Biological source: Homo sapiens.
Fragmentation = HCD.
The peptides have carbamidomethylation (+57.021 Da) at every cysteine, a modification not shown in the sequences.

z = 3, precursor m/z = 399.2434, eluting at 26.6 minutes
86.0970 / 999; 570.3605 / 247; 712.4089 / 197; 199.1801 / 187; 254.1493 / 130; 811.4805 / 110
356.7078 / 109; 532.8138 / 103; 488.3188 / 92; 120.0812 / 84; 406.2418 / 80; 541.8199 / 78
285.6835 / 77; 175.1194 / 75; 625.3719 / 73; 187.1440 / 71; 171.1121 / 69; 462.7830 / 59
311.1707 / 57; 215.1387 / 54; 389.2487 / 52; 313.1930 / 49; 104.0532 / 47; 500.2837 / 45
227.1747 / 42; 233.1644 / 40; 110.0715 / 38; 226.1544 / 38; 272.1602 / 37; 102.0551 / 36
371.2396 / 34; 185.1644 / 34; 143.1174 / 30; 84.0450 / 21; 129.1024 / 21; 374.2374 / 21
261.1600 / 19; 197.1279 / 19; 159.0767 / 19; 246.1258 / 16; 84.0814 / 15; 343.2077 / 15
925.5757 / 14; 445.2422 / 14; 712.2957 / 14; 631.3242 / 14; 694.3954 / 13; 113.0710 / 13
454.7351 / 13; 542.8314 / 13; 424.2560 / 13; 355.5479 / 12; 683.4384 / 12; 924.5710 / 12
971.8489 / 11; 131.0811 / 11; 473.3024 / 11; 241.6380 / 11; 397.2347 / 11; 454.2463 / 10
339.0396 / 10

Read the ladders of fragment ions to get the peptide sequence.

Neutral precursor mass: 1194.708 Da, from m/z 399.2434 at charge 3+.

Stepping through the y ions from the C-terminus, beginning from water plus a proton (19.018):
y1 175.1194: +156.1016 = R
y3 389.2487: +214.1293 = a gap consistent with L/I + T
y4 488.3188: +99.0701 = V
y5 625.3719: +137.0531 = H
y6 712.4089: +87.0370 = S
y7 811.4805: +99.0716 = V
y8 924.5710: +113.0905 = L/I
Mass difference, last y ion to MH+: 271.14 = a gap consistent with D + R

b ladder from the N-terminus, baseline proton = 1.007:
b2 171.1121: +170.1048 = a gap consistent with A + V, or G + L/I
b3 272.1602: +101.0481 = T

These steps get as far as [170.1048]TLVSHV[214.1293]R, leaving the gaps open. Any L could be I.

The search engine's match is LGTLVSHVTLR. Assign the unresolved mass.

Gap 170.1048 -> LG (170.106)
Gap 214.1293 -> TL (214.132)
Total: 1194.708 Da calculated, 1194.708 Da from the precursor.

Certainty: confident, 99%
Peak labels:
y1 175.1194
y3 389.2487
y4 488.3188
y5 625.3719
y5²⁺ 313.1930
y6 712.4089
y6²⁺ 356.7078
y7 811.4805
y7²⁺ 406.2418
y8 924.5710
y8²⁺ 462.7830
y10²⁺ 541.8199
b2 171.1121
b3 272.1602
y3-H2O 371.2396
y6-H2O 694.3954
y7-H2O²⁺ 397.2347
y10-H2O²⁺ 532.8138
b3-H2O 254.1493
a2 143.1174
GT-CO internal 131.0811
GT internal 159.0767
TL-CO internal 187.1440
TL-H2O internal 197.1279
TL internal 215.1387
imm(L/I) 86.0970
imm(H) 110.0715